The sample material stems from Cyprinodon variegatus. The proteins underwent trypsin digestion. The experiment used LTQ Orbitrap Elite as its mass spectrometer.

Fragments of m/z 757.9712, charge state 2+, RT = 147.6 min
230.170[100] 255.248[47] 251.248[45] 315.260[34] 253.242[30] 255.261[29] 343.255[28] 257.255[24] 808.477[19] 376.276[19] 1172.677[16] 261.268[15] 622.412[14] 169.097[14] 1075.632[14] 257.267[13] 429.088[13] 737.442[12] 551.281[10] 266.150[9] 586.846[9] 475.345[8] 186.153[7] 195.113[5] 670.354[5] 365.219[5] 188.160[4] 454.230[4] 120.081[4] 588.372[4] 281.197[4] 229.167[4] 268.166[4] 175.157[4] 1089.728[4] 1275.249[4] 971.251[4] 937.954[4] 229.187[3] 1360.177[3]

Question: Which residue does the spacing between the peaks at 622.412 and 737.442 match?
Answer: The peaks are 115.030 apart, matching aspartate (D) with residue mass 115.027.

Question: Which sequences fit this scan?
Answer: (tmt)-LPPAVADFVK(tmt)
Reliability: 99%

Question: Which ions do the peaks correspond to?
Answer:
y1	376.276
y2	475.345
y3	622.412
y4	737.442
y5	808.477
y8	1075.632
y9	1172.677
y9^2+	586.846
b1	343.255
a1	315.260
int(PPA)	266.150
int(PAV)	268.166
int(PPAV)	365.219
int(PAVAD)	454.230
int(PPAVAD)	551.281
immonium F	120.081
cleaved tag	230.170

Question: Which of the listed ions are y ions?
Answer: y1, y2, y3, y4, y5, y8 and y9.

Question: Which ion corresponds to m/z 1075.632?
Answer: You are looking at y8 at m/z 1075.632, which corresponds to the last 8 residues (PAVADFVK), charge 1+.